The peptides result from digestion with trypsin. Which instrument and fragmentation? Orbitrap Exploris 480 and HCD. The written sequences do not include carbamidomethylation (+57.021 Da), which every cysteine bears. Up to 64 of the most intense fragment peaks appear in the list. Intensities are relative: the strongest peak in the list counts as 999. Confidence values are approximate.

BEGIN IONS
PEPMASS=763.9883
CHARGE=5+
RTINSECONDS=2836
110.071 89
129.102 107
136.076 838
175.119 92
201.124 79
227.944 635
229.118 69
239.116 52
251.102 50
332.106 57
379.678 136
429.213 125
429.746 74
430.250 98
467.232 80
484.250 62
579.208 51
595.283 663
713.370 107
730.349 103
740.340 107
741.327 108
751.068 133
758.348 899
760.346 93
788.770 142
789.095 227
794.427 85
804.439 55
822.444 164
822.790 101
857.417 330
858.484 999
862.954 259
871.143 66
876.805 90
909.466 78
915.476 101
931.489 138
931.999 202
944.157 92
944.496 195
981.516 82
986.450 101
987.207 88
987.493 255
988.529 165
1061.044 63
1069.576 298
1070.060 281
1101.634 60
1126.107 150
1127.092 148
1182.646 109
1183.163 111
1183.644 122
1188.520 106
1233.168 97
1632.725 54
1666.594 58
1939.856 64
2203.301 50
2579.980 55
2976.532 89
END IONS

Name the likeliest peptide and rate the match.
HTLDQYVESDYTLLYLHHGLTSENKPSLSWLR
Probability correct: 0.99

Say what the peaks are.
m/z 175.119: y_1
m/z 858.484: y_7
m/z 429.746: y_7^2+
m/z 794.427: y_14^2+
m/z 862.954: y_15^2+
m/z 931.489: y_16^2+
m/z 1069.576: y_18^2+
m/z 713.370: y_18^3+
m/z 1126.107: y_19^2+
m/z 751.068: y_19^3+
m/z 1182.646: y_20^2+
m/z 788.770: y_20^3+
m/z 1233.168: y_21^2+
m/z 822.444: y_21^3+
m/z 876.805: y_22^3+
m/z 944.157: y_24^3+
m/z 239.116: b_2
m/z 467.232: b_4
m/z 595.283: b_5
m/z 758.348: b_6
m/z 379.678: b_6^2+
m/z 857.417: b_7
m/z 429.213: b_7^2+
m/z 986.450: b_8
m/z 1188.520: b_10
m/z 1061.044: y_18-17^2+
m/z 740.340: b_6-18
m/z 741.327: b_6-17
m/z 730.349: a_6
m/z 201.124: SL internal
m/z 229.118: LD internal
m/z 110.071: imm. H
m/z 136.076: imm. Y
m/z 931.999: y_16^2+ iso1
m/z 944.496: y_24^3+ iso1